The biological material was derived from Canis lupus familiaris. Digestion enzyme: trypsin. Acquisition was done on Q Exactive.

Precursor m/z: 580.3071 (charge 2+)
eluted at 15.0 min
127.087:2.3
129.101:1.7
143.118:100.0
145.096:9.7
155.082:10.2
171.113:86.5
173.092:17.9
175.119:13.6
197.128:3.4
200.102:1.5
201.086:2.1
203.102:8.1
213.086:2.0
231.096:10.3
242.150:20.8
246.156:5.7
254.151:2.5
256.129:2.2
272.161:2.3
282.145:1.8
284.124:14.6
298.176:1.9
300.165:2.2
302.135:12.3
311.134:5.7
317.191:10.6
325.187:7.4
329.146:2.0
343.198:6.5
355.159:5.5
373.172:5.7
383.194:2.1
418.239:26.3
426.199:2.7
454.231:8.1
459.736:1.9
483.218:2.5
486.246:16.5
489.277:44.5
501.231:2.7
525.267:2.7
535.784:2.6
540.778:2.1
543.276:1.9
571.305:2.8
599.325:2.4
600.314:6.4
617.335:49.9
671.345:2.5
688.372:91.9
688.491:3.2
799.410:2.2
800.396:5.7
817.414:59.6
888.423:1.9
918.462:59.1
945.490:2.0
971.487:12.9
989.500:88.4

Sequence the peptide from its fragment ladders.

Precursor at m/z 580.3071 and 2+, hence neutral mass 1158.600 Da.

y series | from C-terminus | start H2O + H+ (19.018):
y1 175.119: +156.101 = R
y2 246.156: +71.037 = A
y3 317.191: +71.035 = A
y4 418.239: +101.048 = T
y5 489.277: +71.038 = A
y6 617.335: +128.058 = Q
y7 688.372: +71.037 = A
y8 817.414: +129.042 = E
y9 918.462: +101.048 = T
y10 989.500: +71.038 = A
What remains between the final y ion and the whole peptide (MH+)? 170.11 = a gap, perhaps A + V, or G + L/I

From the N-terminus, the b series, with one proton (1.007) as its origin:
b2 171.113: +170.106 = a gap, perhaps A + V, or G + L/I
b3 242.150: +71.037 = A
b4 343.198: +101.048 = T
b6 543.276: +200.078 = a gap, perhaps A + E

What the steps support is [gap 170.106]ATEAQATAAR; they leave the rest open.

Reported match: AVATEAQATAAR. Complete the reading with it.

AV accounts for the 170.106 gap (calc. 170.106).
Whole peptide: calculated 1158.599 Da, measured 1158.600.

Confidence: 99%
Identified fragments:
mz,ion
143.118,a2
145.096,AT-CO internal
155.082,AT-H2O internal
171.113,b2
173.092,AT internal
175.119,y1
200.102,AQ internal
201.086,EA internal
203.102,TE-CO internal
213.086,TE-H2O internal
231.096,TE internal
242.150,b3
246.156,y2
254.151,VAT-H2O internal
272.161,VAT internal
284.124,ATE-H2O internal
300.165,y3-NH3
302.135,ATE internal
311.134,EAQ-H2O internal
317.191,y3
325.187,b4-H2O
329.146,EAQ internal
343.198,b4
373.172,ATEA internal
418.239,y4
454.231,b5-H2O
459.736,y9 2+
486.246,y10-H2O 2+
489.277,y5
525.267,b6-H2O
535.784,y11-H2O 2+
543.276,b6
571.305,parent-H2O 2+
599.325,y6-H2O
600.314,y6-NH3
617.335,y6
688.372,y7
799.410,y8-H2O
817.414,y8
918.462,y9
971.487,y10-H2O
989.500,y10